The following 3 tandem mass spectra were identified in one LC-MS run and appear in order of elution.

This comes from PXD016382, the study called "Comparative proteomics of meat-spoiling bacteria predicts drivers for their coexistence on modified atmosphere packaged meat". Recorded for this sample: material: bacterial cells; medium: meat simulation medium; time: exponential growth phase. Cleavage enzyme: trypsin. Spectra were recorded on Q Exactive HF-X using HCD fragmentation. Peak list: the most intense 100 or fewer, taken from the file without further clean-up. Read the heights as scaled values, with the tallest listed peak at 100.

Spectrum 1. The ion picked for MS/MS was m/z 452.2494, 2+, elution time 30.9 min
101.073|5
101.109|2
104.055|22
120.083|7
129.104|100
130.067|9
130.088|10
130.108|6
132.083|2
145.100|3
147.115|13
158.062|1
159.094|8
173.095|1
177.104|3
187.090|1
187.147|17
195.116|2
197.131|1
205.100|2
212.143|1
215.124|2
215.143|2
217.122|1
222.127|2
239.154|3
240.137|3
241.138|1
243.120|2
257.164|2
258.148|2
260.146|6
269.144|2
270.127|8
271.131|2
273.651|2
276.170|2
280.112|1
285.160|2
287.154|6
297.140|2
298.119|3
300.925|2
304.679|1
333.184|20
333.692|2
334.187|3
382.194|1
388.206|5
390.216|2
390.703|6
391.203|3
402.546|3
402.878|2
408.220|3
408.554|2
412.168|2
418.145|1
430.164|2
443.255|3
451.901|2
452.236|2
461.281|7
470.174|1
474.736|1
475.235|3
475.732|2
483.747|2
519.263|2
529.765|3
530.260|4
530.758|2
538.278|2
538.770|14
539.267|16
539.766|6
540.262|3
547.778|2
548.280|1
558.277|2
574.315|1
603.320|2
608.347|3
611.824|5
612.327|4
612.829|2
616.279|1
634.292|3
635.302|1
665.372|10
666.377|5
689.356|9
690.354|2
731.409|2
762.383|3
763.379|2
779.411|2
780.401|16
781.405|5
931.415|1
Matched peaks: y(1)-H2O+ = 129.10 | a(2)+ = 187.15 | y(1)+ = 147.12 | y(1)-NH3+ = 130.09 | y(6)+ = 689.36 | y(1)-H2O+ M+1 = 130.11 | b(5)+ = 530.26 | y(6)+ M+1 = 690.35 | immonium K = 101.11 | b(2)+ = 215.14 | b(2)-H2O+ = 197.13
Call: TIDEANIK
Estimated confidence: good
Could also be: n/a
Matched intensity: 34%
Bond coverage: 3 of 7
Protein match: Uncharacterized protein (RAK27_13545, A0AAW9K8W5)
Position in protein: 243-250
Taxon: Carnobacterium maltaromaticum
Order not shown by the fragments: T1-I2, D3-A5, N6-I7

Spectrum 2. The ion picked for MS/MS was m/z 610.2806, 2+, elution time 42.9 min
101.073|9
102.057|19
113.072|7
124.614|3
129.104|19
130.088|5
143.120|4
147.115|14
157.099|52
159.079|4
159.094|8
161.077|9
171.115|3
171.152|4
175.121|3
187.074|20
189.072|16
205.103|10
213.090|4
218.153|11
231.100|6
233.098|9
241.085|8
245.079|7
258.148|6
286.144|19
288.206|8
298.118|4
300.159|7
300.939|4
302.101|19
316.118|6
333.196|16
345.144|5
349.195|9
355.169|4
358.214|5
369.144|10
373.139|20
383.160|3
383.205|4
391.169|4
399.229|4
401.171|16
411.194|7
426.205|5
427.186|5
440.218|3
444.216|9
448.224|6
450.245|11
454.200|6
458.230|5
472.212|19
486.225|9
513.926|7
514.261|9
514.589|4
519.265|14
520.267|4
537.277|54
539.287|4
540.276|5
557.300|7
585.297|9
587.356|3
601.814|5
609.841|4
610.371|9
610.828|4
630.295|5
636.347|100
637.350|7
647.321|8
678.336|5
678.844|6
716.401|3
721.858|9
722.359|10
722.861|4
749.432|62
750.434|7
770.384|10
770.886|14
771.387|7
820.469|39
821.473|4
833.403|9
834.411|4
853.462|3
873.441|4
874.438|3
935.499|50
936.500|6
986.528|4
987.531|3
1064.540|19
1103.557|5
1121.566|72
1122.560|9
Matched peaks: a(1)+ = 102.06 | y(1)-H2O+ = 129.10 | y(2)+ = 333.20 | y(4)+ = 519.27 | y(1)+ = 147.12 | b(3)-H2O+ = 369.14 | immonium Q = 101.07 | y(6)+ = 833.40 | b(2)-H2O+ = 241.09 | immonium W = 159.09 | y(5)+ = 647.32 | y(3)+ = 448.22 | a(2)+ = 231.10 | y(5)-NH3+ = 630.30 | y(1)-NH3+ = 130.09 | y(4)+ M+1 = 520.27 | y(6)+ M+1 = 834.41
Call: EEQWQADWK
Estimated confidence: good
Could also be: n/a
Matched intensity: 14%
Bond coverage: 6 of 8
Protein match: Isoleucine--tRNA ligase (ileS, A0AAW9KAK8)
Position in protein: 24-32
Taxon: Carnobacterium maltaromaticum
Order not shown by the fragments: E1-Q3
Looks chimeric with: VGEDAIVSTMAK/2 at m/z 610.82, with b(2)+ = 157.10 | y(2)+ = 218.15 | b(3)+ = 286.14 | y(3)+ = 349.20 | b(4)+ = 401.17 | y(4)+ = 450.25 | b(5)+ = 472.21 | y(5)+ = 537.28 | b(6)+ = 585.30 | y(6)+ = 636.35 | y(7)+ = 749.43 | y(8)+ = 820.47 | y(9)+ = 935.50 | y(10)+ = 1064.54 | y(11)+ = 1121.57

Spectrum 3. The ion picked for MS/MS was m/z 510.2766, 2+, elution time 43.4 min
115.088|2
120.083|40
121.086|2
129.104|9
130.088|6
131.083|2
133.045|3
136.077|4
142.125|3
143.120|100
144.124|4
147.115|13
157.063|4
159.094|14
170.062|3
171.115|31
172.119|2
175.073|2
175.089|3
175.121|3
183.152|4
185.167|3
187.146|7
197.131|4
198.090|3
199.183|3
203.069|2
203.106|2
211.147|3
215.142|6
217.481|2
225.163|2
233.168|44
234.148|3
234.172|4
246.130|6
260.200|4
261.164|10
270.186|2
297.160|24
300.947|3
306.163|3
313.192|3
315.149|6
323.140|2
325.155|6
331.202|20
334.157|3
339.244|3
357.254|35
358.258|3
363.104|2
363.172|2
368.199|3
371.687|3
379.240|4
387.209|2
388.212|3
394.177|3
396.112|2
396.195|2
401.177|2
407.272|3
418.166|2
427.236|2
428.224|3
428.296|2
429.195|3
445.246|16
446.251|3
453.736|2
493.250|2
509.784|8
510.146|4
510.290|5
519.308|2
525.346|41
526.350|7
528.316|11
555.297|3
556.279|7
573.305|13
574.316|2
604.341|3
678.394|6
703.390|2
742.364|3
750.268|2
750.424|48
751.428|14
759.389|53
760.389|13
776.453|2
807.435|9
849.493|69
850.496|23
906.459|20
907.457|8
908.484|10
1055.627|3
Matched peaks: y(6)+ = 759.39 | a(2)+ = 233.17 | immonium F = 120.08 | y(7)+ = 906.46 | y(3)+ = 331.20 | y(4)+ = 445.25 | immonium W = 159.09 | y(1)+ = 147.12 | y(6)+ M+1 = 760.39 | y(5)+ = 573.31 | b(2)+ = 261.16 | y(1)-H2O+ = 129.10 | y(7)+ M+1 = 907.46 | y(5)-NH3+ = 556.28 | y(1)-NH3+ = 130.09 | a(2)+ M+1 = 234.17 | y(6)-NH3+ = 742.36 | y(5)-H2O+ = 555.30 | y(6)-NH3++ = 371.69 | internal-WQN = 429.20 | y(3)-H2O+ = 313.19 | y(4)+ M+1 = 446.25 | y(4)-NH3+ = 428.22 | y(2)+ = 234.15 | y(4)-H2O+ = 427.24 | immonium F M+1 = 121.09 | y(7)++ = 453.74
Call: IFWQNPSK
Estimated confidence: firm
Could also be: n/a
Matched intensity: 34%
Bond coverage: 7 of 7
Protein match: isochorismate synthase (RAK27_10685, A0AAW9JWX6)
Position in protein: 51-58
Taxon: Carnobacterium maltaromaticum
Order not shown by the fragments: none